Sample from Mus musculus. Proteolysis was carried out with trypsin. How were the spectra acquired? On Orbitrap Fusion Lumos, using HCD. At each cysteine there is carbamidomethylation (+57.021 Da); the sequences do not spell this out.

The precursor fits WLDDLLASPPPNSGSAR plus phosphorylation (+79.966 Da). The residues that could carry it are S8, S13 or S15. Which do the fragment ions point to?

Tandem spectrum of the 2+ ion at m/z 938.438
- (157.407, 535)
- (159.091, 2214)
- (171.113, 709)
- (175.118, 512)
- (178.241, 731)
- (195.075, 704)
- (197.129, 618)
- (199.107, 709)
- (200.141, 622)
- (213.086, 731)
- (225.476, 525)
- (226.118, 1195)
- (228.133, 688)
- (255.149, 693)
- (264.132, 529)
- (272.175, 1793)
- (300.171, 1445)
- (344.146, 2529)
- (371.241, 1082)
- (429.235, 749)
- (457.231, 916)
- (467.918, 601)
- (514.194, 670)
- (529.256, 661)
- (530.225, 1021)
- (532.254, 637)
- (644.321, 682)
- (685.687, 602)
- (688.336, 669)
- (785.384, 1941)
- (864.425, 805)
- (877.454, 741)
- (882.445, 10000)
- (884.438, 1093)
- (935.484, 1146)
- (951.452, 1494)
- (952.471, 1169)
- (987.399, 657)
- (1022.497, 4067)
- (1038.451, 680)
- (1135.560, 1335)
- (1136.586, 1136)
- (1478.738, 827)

The signal assigned to y7 at 688.336, y8 at 785.384 and y9 at 882.445 is compatible with S8 and not with S13. Judged by y7 at 688.336, y8 at 785.384 and y9 at 882.445, the fit is to S8 and not to S15. The position is S8, as in WLDDLLAS[+79.9663]PPPNSGSAR.

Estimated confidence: 99%
Peak identities:
- imm. W, 159.091
- y1, 175.118
- a2, 272.175
- b2, 300.171
- int. LDD, 344.146
- int. LDDL, 457.231
- b4, 530.225
- y7, 688.336
- y8, 785.384
- y9-18, 864.425
- y9, 882.445
- y10-98, 951.452
- y11-98, 1022.497
- y15-98, 1478.738